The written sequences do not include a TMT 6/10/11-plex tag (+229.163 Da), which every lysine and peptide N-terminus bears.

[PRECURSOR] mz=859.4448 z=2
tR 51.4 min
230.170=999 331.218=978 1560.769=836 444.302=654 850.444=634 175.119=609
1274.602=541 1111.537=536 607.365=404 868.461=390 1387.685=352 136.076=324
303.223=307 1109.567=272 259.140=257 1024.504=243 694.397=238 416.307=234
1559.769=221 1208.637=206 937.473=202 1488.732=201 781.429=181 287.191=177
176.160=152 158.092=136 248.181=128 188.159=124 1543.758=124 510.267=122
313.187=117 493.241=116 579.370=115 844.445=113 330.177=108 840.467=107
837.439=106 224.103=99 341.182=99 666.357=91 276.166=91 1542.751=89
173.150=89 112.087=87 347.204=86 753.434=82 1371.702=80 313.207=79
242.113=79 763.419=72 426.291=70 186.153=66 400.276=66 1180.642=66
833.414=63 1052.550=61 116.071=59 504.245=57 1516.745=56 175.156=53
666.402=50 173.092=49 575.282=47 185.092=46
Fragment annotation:
  112.09 imm(R-NH3)
  136.08 imm(Y)
  158.09 y1-NH3
  173.09 internal AT
  175.12 y1
  185.09 internal SP
  224.10 internal PSG-H2O
  230.17 whole tag
  242.11 internal PSG
  259.14 y2-NH3
  276.17 y2
  303.22 a1
  330.18 y3-NH3
  331.22 b1
  341.18 internal PSGV
  347.20 y3
  416.31 a2
  426.29 b2-H2O
  444.30 b2
  493.24 y4-NH3
  504.25 y10-NH3++
  510.27 y4
  575.28 internal PSGVYA
  579.37 a3
  607.37 b3
  666.36 y6
  666.40 a4
  694.40 b4
  753.43 a5
  763.42 b5-H2O
  781.43 b5
  833.41 y8-NH3
  840.47 a6
  850.44 y8
  868.46 b6
  937.47 y9
  1024.50 y10
  1052.55 b8
  1109.57 b9
  1111.54 y11
  1180.64 a10
  1208.64 b10
  1274.60 y12
  1371.70 b11
  1387.69 y13
Suggested sequence: TLYSSSPSGVYATR (0.99)
Modified residues: only the fixed ones
Molecular formula: C73[13C]4H121N18[15N]O25
Matched intensity: 79%
Cleavages seen: 12 of 13
Protein's organism: Equus caballus
Order taken from the database: P7-S8

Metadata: Material from Equus caballus was analysed. Experimental condition: strain: Warmblood; material: gluteus medius muscle; mixed groups: myofibrillar myopathy and control horses in one TMT10 set; extract: RIPA buffer protein extract, tryptic peptides. Proteins were proteolysed with trypsin. The mass spectrometer was Q Exactive HF.